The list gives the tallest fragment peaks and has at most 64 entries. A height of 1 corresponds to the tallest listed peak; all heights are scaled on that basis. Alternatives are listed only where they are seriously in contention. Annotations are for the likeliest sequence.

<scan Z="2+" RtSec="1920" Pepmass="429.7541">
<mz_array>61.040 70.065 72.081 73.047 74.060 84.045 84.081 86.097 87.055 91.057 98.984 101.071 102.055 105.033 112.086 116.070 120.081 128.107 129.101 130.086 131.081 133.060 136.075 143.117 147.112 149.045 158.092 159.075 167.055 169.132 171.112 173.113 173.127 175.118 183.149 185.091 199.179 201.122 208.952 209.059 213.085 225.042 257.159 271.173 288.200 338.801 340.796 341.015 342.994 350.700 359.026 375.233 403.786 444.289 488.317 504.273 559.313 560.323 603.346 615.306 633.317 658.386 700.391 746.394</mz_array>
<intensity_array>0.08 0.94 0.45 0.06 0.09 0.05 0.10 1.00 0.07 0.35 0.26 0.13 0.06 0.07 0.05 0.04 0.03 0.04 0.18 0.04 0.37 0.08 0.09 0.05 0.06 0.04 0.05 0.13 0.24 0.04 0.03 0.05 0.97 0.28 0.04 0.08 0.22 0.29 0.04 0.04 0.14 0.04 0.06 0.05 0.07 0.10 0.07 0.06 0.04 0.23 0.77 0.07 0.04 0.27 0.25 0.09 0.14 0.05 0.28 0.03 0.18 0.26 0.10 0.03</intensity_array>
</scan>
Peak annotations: immonium V = 72.081 | a1 = 74.060 | immonium L/I = 86.097 | immonium R-NH3 = 112.086 | y1-NH3 = 158.092 | a2 = 173.127 | y1 = 175.118 | b2 = 201.122 | y2-NH3 = 257.159 | y4 = 444.289 | y5 = 559.313 | y6 = 658.386
Best candidate: TVVDGIVR
Reliability: 95%
PTMs: none
Formula: C37H67N11O12
Calculated mass: 857.4971 Da
Mass error: -4.0 ppm
Explained intensity: 37%
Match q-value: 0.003
Residues the ladder does not order: T1-V2, G5-V7

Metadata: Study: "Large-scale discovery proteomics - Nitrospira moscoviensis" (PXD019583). Sample from Nitrospira moscoviensis. Recorded for this sample: run type: fraction series; strain: M-1; genome: NZ_CP011801.1; material: cells; medium: NOB mineral salts medium with nitrite; setting: membrane bioreactor, steady state; extract: soluble protein fraction, high pH reversed-phase fractionated; fraction: high pH fraction 2. Peptides were generated by digestion with trypsin. Which instrument? Q Exactive.